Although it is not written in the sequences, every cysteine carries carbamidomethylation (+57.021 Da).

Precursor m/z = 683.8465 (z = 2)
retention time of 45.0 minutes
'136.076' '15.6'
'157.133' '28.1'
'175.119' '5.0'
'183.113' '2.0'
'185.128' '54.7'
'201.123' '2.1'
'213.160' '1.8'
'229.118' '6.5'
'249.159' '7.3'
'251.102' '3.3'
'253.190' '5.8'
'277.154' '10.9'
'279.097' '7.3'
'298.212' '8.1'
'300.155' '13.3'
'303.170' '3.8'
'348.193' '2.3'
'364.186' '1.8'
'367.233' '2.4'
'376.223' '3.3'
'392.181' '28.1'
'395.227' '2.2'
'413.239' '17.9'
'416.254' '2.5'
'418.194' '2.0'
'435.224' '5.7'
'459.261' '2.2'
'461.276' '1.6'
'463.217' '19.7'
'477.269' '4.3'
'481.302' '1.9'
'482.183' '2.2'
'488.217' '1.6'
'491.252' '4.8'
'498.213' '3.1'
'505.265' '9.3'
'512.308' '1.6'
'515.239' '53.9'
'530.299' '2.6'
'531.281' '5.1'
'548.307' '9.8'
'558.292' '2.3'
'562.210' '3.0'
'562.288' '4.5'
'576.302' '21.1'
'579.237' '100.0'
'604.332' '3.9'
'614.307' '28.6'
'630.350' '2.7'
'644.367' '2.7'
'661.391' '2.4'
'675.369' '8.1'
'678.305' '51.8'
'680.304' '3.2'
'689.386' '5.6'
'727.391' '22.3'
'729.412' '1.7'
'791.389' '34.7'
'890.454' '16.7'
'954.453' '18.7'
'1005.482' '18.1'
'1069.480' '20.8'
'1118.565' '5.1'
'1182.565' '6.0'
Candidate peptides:
- LALDYIVPCM[Oxidation]R (99%)
Chemical formula: C60H99N15O17S2 | Calculated monoisotopic mass: 1365.6785 Da | Error: -0.0 ppm | Intensity explained: 90% | Protein's organism: Homo sapiens | Neutral mass: 1365.678 Da
Matched peaks:
immonium Y 136.076
a2 157.133
y1 175.119
b2 185.128
int(LD-CO) 201.123
int(IV) 213.160
int(LD) 229.118
int(YI-CO) 249.159
int(DY-CO) 251.102
int(YI) 277.154
int(DY) 279.097
b3 298.212
int(ALD) 300.155
int(YIV) 376.223
int(LDY) 392.181
b4-H2O 395.227
b4 413.239
int(ALDY) 463.217
y3 482.183
int(DYIV) 491.252
int(LDYI) 505.265
y4-CH4SO 515.239
a5 548.307
b5-H2O 558.292
y4-NH3 562.210
b5 576.302
y4 579.237
y5-CH4SO 614.307
a6 661.391
y5 678.305
b6 689.386
y6-CH4SO 727.391
y6 791.389
y7-CH4SO 890.454
y7 954.453
y8-CH4SO 1005.482
y8 1069.480
y9-CH4SO 1118.565
y9 1182.565

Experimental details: organism=Homo sapiens. Recorded for this sample: strain: HEK293T; medium: DMEM with 10% fetal calf serum and 2 mM glutamine; method: Q Exactive, HCD, label-free. Digested with trypsin. Acquired with HCD fragmentation.